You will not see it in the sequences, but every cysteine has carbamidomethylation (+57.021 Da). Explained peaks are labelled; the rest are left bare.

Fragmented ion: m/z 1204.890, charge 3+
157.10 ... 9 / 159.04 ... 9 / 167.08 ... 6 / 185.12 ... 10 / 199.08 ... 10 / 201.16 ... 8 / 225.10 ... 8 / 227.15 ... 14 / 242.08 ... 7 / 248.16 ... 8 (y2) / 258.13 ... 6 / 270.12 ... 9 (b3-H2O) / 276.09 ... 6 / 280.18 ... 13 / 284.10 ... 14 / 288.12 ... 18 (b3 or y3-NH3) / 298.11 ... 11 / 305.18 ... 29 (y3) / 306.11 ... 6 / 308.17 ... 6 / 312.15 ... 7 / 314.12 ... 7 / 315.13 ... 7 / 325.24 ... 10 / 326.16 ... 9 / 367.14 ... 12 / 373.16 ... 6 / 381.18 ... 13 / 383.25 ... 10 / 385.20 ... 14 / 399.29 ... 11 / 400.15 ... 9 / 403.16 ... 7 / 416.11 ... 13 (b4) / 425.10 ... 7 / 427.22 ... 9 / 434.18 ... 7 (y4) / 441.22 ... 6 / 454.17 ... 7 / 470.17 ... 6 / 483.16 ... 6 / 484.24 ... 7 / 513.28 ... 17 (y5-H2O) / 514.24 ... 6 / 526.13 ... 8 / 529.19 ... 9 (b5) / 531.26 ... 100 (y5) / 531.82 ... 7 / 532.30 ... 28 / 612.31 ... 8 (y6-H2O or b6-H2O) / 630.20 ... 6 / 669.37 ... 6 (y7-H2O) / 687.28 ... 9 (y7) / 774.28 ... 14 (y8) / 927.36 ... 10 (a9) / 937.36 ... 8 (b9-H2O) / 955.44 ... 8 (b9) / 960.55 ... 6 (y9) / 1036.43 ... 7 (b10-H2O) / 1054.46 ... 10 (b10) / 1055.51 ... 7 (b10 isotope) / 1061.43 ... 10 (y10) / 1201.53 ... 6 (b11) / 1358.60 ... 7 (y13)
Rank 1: TGEQLTTSHVFSGFGCEGGNTSPSLTWSGVPEGTK
Estimated probability: 99%
Not ruled out: none in contention
Chemical formula: C155H234N42O56S | Monoisotopic mass: 3611.6475 Da | Explained intensity: 47% | Bonds covered: 14 of 34 | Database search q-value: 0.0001 | Taxon: Escherichia coli | Residues the ladder does not order: T1-Q4, T6-H9, S12-S22, P23-L25, G29-V30, T34-K35

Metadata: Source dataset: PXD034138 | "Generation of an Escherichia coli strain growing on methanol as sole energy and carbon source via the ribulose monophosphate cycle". Material from Escherichia coli was analysed. Conditions of this sample: material: cells. The peptides come from proteins digested with trypsin. The measurements were made on Orbitrap Fusion Lumos. Fragment m/z values are accurate only to about 0.5.